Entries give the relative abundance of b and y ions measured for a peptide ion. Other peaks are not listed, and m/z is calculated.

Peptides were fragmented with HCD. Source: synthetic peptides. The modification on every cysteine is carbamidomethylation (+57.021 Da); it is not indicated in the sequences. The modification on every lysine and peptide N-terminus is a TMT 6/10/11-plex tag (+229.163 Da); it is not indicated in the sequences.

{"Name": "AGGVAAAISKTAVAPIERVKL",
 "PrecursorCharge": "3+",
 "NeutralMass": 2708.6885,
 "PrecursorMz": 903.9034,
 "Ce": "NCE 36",
 "peakList": [[301.21, 80, "b1"], [358.23, 16, "b2"], [372.77, 16, "y4 2+"], [415.25, 31, "b3"], [489.36, 33, "y2"], [514.32, 64, "b4"], [585.36, 50, "b5"], [642.91, 52, "b10 2+"], [656.39, 48, "b6"], [693.43, 56, "b11 2+"], [727.43, 91, "b7"], [728.95, 95, "b12 2+"], [744.53, 30, "y4"], [778.48, 100, "b13 2+"], [814.00, 73, "b14 2+"], [840.51, 38, "b8"], [927.55, 17, "b9"], [935.60, 34, "y13 2+"], [1027.66, 19, "y15 2+"], [1063.18, 30, "y16 2+"], [1083.71, 73, "y7"], [1098.70, 41, "y17 2+"], [1154.75, 58, "y8"], [1205.25, 41, "y20 2+"], [1253.81, 25, "y9"], [1324.85, 31, "y10"], [1425.90, 31, "y11"]]}

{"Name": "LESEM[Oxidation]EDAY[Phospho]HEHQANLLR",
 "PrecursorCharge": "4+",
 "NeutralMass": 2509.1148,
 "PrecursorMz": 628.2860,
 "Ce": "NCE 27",
 "peakList": [[175.12, 15, "y1"], [288.20, 5, "y2"], [343.25, 8, "b1"], [357.72, 5, "y6 2+"], [401.29, 4, "y3"], [426.25, 8, "y7 2+"], [454.21, 1, "y10 3+"], [472.30, 38, "b2"], [477.89, 10, "y11 3+"], [490.77, 3, "y8 2+"], [515.33, 13, "y4"], [516.23, 17, "y12 3+"], [559.33, 41, "b3"], [586.37, 20, "y5"], [599.57, 7, "b12 3+"], [642.26, 7, "b13 3+"], [665.94, 3, "b14 3+"], [680.81, 22, "y10 2+"], [688.37, 100, "b4"], [703.95, 2, "b15 3+"], [714.43, 12, "y6"], [716.33, 40, "y11 2+"], [773.84, 49, "y12 2+"], [779.34, 2, "b17 3+"], [835.41, 15, "b5"], [838.36, 32, "y13 2+"], [851.48, 4, "y7"], [898.86, 2, "b12 2+"], [911.88, 5, "y14 2+"], [964.45, 4, "b6"], [980.53, 2, "y8"], [1079.48, 2, "b7"]]}

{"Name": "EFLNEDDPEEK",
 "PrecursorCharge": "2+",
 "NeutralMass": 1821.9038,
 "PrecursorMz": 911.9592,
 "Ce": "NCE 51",
 "peakList": [[359.21, 100, "b1"], [376.28, 14, "y1"], [505.32, 8, "y2"], [506.28, 31, "b2"], [619.37, 7, "b3"], [634.36, 3, "y3"], [731.41, 7, "y4"], [733.41, 4, "b4"]]}

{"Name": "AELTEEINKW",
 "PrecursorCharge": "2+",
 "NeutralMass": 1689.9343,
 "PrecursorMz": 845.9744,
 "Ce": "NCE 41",
 "peakList": [[301.21, 47, "b1"], [430.25, 100, "b2"], [543.33, 45, "b3"], [562.36, 30, "y2"], [644.38, 34, "b4"], [676.40, 34, "y3"], [743.93, 3, "b9 2+"], [773.42, 58, "b5"], [789.48, 17, "y4"], [902.47, 92, "b6"], [918.52, 10, "y5"], [1015.55, 26, "b7"], [1047.57, 8, "y6"], [1129.59, 15, "b8"], [1148.61, 12, "y7"], [1261.70, 7, "y8"], [1390.74, 4, "y9"]]}

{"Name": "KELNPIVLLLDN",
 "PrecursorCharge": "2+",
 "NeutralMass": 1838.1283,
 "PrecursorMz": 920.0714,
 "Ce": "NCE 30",
 "peakList": [[133.06, 1, "y1"], [248.09, 3, "y2"], [361.17, 3, "y3"], [474.26, 2, "y4"], [577.37, 30, "b6 2+"], [587.34, 2, "y5"], [626.91, 67, "b7 2+"], [683.45, 100, "b8 2+"], [716.47, 1, "b2"], [739.99, 36, "b9 2+"], [796.53, 5, "b10 2+"], [829.55, 1, "b3"], [854.04, 15, "b11 2+"], [943.60, 8, "b4"], [1153.73, 6, "b6"], [1252.80, 8, "b7"], [1365.89, 5, "b8"], [1478.97, 2, "b9"]]}

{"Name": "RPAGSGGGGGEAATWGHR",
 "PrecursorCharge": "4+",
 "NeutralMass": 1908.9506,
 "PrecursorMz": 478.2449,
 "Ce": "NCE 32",
 "peakList": [[175.12, 6, "y1"], [278.14, 5, "y4 2+"], [312.18, 3, "y2"], [328.67, 5, "y5 2+"], [364.19, 3, "y6 2+"], [369.20, 23, "y3"], [399.70, 4, "y7 2+"], [435.24, 7, "b8 2+"], [463.75, 14, "b9 2+"], [492.26, 31, "b10 2+"], [555.28, 27, "y4"], [556.79, 100, "b11 2+"], [592.30, 49, "b12 2+"], [627.82, 24, "b13 2+"], [656.33, 22, "y5"], [678.35, 6, "b14 2+"], [727.36, 11, "y6"], [798.40, 4, "y7"]]}

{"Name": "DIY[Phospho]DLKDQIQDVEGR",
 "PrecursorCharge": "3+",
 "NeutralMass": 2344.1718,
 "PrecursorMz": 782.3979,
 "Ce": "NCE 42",
 "peakList": [[175.12, 46, "y1"], [232.14, 94, "y2"], [345.20, 91, "b1"], [361.18, 9, "y3"], [458.28, 24, "b2"], [460.25, 100, "y4"], [575.28, 8, "y5"], [643.84, 17, "b6 2+"], [701.36, 41, "b7 2+"], [703.34, 12, "y6"], [708.89, 5, "y10 2+"], [765.43, 37, "y11 2+"], [816.34, 42, "b4"], [821.93, 8, "b9 2+"], [822.94, 7, "y12 2+"], [929.42, 8, "b5"], [943.47, 14, "b11 2+"], [944.48, 45, "y8"], [1059.51, 15, "y9"]]}

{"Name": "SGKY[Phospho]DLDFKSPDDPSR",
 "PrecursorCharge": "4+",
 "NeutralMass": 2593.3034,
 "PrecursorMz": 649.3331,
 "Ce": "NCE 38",
 "peakList": [[175.12, 14, "y1"], [317.20, 3, "b1"], [359.20, 100, "y3"], [366.24, 1, "b3 2+"], [474.23, 7, "y4"], [545.27, 14, "b5 2+"], [601.81, 1, "b6 2+"], [608.00, 3, "b9 3+"], [637.01, 2, "b10 3+"], [639.34, 10, "y9 2+"], [659.33, 11, "b7 2+"], [686.31, 2, "y6"], [707.70, 6, "b12 3+"], [746.04, 25, "b13 3+"], [753.39, 3, "y11 2+"], [773.34, 1, "y7"], [807.40, 2, "b15 3+"]]}

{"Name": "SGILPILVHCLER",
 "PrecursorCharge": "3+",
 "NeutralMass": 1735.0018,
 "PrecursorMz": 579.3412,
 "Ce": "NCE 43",
 "peakList": [[175.12, 18, "y1"], [304.16, 3, "y2"], [317.20, 3, "b1"], [357.67, 13, "y5 2+"], [374.22, 24, "b2"], [417.25, 7, "y3"], [487.31, 78, "b3"], [577.28, 24, "y4"], [600.39, 100, "b4"], [697.44, 7, "b5"], [714.34, 26, "y5"], [810.53, 16, "b6"], [813.40, 16, "y6"], [923.61, 4, "b7"], [926.49, 15, "y7"], [1039.57, 3, "y8"], [1136.62, 5, "y9"]]}